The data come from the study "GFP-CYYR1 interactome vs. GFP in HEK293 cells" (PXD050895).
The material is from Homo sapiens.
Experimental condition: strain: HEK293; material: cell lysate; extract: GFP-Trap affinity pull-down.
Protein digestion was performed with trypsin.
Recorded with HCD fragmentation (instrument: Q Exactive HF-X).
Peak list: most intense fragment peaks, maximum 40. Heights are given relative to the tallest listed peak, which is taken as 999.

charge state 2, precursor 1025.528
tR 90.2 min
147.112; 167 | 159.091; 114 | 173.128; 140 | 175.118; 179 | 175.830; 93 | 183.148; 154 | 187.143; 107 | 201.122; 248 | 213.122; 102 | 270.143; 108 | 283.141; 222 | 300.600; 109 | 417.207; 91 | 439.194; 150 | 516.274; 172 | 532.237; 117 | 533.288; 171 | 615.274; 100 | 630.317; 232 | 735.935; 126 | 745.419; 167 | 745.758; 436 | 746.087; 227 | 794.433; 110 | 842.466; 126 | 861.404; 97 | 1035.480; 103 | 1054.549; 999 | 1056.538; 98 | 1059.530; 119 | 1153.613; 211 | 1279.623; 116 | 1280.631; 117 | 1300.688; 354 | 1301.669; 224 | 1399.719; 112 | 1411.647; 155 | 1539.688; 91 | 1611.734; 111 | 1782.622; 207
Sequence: SLSFSEVFVPDLVNGPTNK
Probability correct: 90%
Theoretical neutral mass: 2049.0419 Da
Intensity explained: 40%
Cleavages seen: 8 of 18
Protein match: Exonuclease 1 (EXO1, Q9UQ84)
Position in protein: 452-470
Organism: Homo sapiens
Observed mass: 2049.041 Da
Residues the ladder does not order: S1-L2, S3-V7, P10-D11, L12-V13, G15-N18
Labelled peaks:
147.112; 167 y1 | 159.091; 114 n/a | 173.128; 140 a2 | 175.118; 179 n/a | 175.830; 93 n/a | 183.148; 154 n/a | 187.143; 107 n/a | 201.122; 248 b2 | 213.122; 102 n/a | 270.143; 108 b3-H2O | 283.141; 222 n/a | 300.600; 109 n/a | 417.207; 91 b4-H2O | 439.194; 150 n/a | 516.274; 172 y5 | 532.237; 117 n/a | 533.288; 171 n/a | 615.274; 100 n/a | 630.317; 232 y6 | 735.935; 126 n/a | 745.419; 167 n/a | 745.758; 436 n/a | 746.087; 227 n/a | 794.433; 110 n/a | 842.466; 126 y8 | 861.404; 97 n/a | 1035.480; 103 n/a | 1054.549; 999 y10 | 1056.538; 98 n/a | 1059.530; 119 n/a | 1153.613; 211 y11 | 1279.623; 116 n/a | 1280.631; 117 n/a | 1300.688; 354 y12 | 1301.669; 224 n/a | 1399.719; 112 n/a | 1411.647; 155 n/a | 1539.688; 91 n/a | 1611.734; 111 n/a | 1782.622; 207 n/a